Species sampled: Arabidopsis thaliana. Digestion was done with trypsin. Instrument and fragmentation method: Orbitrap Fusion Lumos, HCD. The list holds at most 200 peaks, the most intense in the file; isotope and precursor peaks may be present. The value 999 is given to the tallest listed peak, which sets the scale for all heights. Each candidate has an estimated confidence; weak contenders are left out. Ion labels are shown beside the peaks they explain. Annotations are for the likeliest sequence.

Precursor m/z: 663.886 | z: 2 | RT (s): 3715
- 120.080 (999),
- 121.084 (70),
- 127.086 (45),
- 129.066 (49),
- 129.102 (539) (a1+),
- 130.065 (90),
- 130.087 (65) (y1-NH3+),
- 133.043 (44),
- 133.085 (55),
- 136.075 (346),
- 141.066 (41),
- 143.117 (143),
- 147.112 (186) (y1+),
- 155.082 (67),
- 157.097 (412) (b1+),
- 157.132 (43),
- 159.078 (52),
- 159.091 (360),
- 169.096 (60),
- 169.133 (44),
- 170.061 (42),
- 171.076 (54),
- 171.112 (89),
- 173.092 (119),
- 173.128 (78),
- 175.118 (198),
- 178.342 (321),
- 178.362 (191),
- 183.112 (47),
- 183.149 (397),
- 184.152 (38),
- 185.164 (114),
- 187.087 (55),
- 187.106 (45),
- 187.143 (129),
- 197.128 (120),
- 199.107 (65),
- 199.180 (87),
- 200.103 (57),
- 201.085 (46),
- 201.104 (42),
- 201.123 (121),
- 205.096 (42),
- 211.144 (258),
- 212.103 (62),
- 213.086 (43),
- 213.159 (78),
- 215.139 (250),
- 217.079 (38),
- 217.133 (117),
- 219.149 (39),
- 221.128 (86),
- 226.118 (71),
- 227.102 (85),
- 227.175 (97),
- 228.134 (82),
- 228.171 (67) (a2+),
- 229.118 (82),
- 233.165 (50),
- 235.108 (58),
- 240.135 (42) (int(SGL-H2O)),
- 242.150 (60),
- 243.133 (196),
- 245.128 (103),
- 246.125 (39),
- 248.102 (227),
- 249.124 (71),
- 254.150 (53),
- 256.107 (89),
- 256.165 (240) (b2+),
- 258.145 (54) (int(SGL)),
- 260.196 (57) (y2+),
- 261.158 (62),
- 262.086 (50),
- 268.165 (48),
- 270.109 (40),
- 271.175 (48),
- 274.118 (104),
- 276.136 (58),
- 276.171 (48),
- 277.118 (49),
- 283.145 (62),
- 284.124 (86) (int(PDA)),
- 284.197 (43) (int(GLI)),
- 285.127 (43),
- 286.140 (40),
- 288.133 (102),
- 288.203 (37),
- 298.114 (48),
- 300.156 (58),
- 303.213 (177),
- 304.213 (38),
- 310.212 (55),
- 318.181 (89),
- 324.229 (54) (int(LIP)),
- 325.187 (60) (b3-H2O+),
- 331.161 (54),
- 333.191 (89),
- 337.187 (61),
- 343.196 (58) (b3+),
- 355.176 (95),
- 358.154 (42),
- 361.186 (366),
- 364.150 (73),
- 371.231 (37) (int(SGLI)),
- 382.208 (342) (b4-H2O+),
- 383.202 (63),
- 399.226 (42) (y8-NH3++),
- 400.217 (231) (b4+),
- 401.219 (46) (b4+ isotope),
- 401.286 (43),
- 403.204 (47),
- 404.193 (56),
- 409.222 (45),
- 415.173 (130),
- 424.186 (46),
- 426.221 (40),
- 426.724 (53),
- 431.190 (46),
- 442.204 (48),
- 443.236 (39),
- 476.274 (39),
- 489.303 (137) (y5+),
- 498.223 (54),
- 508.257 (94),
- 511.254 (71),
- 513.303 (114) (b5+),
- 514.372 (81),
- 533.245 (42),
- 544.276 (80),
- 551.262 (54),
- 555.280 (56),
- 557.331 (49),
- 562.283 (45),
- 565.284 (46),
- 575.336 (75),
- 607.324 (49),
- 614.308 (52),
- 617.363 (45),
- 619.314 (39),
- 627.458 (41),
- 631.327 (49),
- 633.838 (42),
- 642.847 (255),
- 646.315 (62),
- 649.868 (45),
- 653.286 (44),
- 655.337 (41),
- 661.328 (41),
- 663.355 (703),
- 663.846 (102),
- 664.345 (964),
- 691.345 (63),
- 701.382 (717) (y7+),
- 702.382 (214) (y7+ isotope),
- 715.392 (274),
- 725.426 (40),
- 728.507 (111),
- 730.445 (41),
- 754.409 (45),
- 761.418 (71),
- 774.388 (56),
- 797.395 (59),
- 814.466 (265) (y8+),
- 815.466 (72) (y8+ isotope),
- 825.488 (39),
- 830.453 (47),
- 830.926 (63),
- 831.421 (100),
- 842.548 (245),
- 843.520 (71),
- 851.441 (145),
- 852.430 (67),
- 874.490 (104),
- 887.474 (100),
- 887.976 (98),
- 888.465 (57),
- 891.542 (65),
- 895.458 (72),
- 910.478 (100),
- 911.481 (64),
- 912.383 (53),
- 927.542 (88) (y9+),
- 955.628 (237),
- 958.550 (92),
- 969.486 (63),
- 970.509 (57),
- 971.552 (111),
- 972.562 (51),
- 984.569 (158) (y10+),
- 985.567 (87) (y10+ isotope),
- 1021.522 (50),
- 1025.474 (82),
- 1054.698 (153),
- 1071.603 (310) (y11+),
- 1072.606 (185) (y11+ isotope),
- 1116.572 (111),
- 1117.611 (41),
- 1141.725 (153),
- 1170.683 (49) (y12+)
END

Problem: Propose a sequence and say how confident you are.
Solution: [+43.0058]-LVSGLIPDAGTLK
Match probability: 0.90
Other possibilities: -

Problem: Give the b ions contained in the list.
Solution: b1, b2, b3, b4 and b5.

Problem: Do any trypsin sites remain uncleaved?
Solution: No, none.